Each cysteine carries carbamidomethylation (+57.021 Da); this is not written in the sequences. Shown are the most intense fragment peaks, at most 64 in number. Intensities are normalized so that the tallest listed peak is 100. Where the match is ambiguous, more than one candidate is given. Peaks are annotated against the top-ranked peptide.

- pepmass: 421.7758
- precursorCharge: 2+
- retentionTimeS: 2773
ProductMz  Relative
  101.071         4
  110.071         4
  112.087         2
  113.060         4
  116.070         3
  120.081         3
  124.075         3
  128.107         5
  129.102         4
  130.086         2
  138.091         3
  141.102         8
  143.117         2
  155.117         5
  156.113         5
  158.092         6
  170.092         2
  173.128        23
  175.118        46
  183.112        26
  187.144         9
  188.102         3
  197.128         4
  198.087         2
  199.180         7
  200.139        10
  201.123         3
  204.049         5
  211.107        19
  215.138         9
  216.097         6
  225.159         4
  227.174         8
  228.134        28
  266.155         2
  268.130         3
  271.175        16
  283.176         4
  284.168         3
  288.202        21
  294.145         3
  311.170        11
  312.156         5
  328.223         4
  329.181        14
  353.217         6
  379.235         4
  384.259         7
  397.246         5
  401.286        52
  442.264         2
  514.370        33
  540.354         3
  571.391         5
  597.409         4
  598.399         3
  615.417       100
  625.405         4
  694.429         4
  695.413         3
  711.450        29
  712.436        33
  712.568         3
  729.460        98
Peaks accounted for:
175.118 y1
288.202 y2
401.286 y3
514.370 y4
615.417 y5
729.460 y6
228.134 b2
329.181 b3
442.264 b4
158.092 y1-NH3
271.175 y2-NH3
384.259 y3-NH3
597.409 y5-H2O
711.450 y6-H2O
712.436 y6-NH3
211.107 b2-NH3
311.170 b3-H2O
312.156 b3-NH3
200.139 a2
187.144 internal TL-CO
188.102 internal NT-CO
197.128 internal TL-H2O
198.087 internal NT-H2O
199.180 internal LI-CO
215.138 internal TL
216.097 internal NT
227.174 internal LI
328.223 internal TLI
112.087 imm R-NH3
Putative peptide: INTLILR 90%
Mods: none
Elemental formula: C38H71N11O10
Calculated mass: 841.5385 Da
Precursor mass error: -1.8 ppm
Matched intensity: 77%
Bond coverage: 6 of 6
Precursor neutral mass: 841.537 Da

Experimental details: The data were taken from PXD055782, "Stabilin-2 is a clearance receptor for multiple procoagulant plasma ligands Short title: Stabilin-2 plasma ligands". Sample from Homo sapiens. The sample: material: cultured cells incubated with human plasma; treatment: human plasma and biotin (TurboID proximity labeling); extract: streptavidin pull-down of biotinylated proteins. Proteins were digested with trypsin. Mass spectrometer: Q Exactive. Fragmentation method: HCD.